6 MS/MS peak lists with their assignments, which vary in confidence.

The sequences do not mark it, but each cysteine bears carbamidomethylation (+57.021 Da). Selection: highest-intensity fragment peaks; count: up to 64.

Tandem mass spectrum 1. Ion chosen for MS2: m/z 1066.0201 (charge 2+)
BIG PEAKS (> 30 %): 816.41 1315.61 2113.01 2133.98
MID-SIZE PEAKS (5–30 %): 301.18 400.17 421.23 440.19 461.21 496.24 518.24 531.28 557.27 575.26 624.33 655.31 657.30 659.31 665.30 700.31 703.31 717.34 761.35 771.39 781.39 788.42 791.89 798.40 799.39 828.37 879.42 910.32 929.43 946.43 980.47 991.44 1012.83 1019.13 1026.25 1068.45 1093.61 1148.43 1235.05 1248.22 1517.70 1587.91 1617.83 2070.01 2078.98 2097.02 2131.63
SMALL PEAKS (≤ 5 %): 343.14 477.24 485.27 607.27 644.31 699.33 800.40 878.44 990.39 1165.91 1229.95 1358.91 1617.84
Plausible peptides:
1. QLSTTEGVPQVYYFGPCGK (prob. 0.90)
Ions assigned: y4 (461.21) | y5 (518.24) | y6 (665.30) | y7 (828.37) | y8 (991.44) | y11 (1315.61) | b5 (531.28) | b7 (717.34) | b8 (816.41) | b7-H2O (699.33) | b7-NH3 (700.31) | b8-H2O (798.40) | b8-NH3 (799.39) | a8 (788.42)

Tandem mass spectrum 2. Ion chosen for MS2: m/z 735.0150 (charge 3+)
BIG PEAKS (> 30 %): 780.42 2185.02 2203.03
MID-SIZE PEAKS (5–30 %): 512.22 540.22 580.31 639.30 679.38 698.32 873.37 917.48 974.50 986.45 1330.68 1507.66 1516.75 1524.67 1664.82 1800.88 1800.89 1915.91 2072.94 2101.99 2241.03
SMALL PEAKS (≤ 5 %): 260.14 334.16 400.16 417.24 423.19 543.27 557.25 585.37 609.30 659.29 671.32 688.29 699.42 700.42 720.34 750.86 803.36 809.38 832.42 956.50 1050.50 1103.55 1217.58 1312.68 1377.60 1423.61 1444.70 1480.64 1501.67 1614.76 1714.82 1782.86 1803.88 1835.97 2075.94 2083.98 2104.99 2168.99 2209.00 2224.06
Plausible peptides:
1. TWDHFWLNEGHTVYLER (prob. 0.99)
Ions assigned: y3 (417.24) | y4 (580.31) | y5 (679.38) | y6 (780.42) | y7 (917.48) | y8 (974.50) | y9 (1103.55) | y10 (1217.58) | y10++ (609.30) | y11 (1330.68) | y12 (1516.75) | y13++ (832.42) | y14 (1800.88) | y15 (1915.91) | y15+++ (639.30) | y16 (2101.99) | b4 (540.22) | b6 (873.37) | b7 (986.45) | b11 (1423.61) | b12 (1524.67) | y8-H2O (956.50) | y9-H2O++ (543.27) | y14-H2O (1782.86) | y16-H2O (2083.98) | b13-H2O++ (803.36) | a2 (260.14) | a4 (512.22) | parent (2203.03)

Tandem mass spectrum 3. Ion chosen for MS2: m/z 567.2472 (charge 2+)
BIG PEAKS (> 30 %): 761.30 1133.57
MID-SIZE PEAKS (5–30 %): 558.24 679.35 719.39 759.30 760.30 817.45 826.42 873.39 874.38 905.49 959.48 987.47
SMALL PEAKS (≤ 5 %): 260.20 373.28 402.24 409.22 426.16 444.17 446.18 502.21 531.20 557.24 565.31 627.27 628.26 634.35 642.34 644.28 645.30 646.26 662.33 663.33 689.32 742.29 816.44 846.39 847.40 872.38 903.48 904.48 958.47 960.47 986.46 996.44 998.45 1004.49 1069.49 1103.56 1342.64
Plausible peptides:
1. M(ox)CFNYNIR (prob. 0.90)
Ions assigned: y3 (402.24) | y4 (565.31) | y5 (679.35) | y6 (826.42) | y7 (986.46) | y5-NH3 (662.33) | parent-H2O++ (558.24)

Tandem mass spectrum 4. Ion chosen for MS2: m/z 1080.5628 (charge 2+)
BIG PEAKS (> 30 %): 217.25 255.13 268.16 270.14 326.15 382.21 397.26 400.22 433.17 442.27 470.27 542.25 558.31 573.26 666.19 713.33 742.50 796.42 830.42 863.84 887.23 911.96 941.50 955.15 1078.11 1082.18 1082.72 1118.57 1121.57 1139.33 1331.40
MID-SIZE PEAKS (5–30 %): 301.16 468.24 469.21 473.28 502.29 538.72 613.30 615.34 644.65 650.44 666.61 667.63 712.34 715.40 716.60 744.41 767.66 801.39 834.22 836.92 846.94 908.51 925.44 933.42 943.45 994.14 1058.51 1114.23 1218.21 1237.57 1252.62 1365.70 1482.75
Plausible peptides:
1. AELGVPEVLMFETEDLVLR (prob. 0.90)
Ions assigned: y6 (744.41) | y9 (1121.57) | y10 (1252.62) | y11 (1365.70) | b5 (470.27) | b9 (908.51) | y14-H2O++ (836.92) | a5 (442.27)

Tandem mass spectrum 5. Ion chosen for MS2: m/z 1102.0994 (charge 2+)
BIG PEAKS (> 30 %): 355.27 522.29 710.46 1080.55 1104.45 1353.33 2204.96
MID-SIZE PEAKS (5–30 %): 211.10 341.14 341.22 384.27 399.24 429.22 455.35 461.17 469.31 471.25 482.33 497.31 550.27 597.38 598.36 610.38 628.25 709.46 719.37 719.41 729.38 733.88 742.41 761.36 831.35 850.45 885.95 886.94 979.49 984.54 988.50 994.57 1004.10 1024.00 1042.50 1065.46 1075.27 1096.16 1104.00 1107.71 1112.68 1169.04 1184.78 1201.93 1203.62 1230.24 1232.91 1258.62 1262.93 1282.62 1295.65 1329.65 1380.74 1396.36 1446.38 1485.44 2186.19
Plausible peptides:
1. VIGIVQVNSTINSENILFDK (prob. 0.60)
Ions assigned: y4 (522.29) | b5 (482.33) | b6 (610.38) | b7 (709.46) | b10-NH3 (994.57)

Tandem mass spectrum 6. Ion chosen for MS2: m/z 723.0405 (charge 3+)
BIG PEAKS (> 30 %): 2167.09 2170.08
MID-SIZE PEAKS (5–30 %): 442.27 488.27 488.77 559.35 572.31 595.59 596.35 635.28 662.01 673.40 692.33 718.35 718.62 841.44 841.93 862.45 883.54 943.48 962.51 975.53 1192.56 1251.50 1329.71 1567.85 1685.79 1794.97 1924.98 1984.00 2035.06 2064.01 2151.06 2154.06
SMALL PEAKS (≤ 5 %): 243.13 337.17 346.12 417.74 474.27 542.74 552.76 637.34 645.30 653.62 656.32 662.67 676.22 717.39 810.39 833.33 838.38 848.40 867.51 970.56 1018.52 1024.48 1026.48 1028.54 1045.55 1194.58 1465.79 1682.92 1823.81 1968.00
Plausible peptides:
1. RTPLQHELPAWSDSPSAFK (prob. 0.90)
Ions assigned: y8 (838.38) | y9 (1024.48) | y11 (1192.56) | b5 (596.35) | b7 (862.45) | b8 (975.53) | b8++ (488.27) | b10++ (572.31) | b11 (1329.71) | parent (2167.09)

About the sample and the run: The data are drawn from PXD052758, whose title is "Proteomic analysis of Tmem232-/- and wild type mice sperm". The specimen is from Mus musculus. Sperm lysed in 8 M urea with protease inhibitors, sonicated, BCA-quantified, trypsin-digested, TMT-labelled; UPLC coupled to timsTOF Pro; MaxQuant search against UniProt mouse. Digestion protease: trypsin. Instrument: timsTOF Pro. Multiply charged fragments may be listed at their singly charged m/z, since the data were charge-deconvoluted.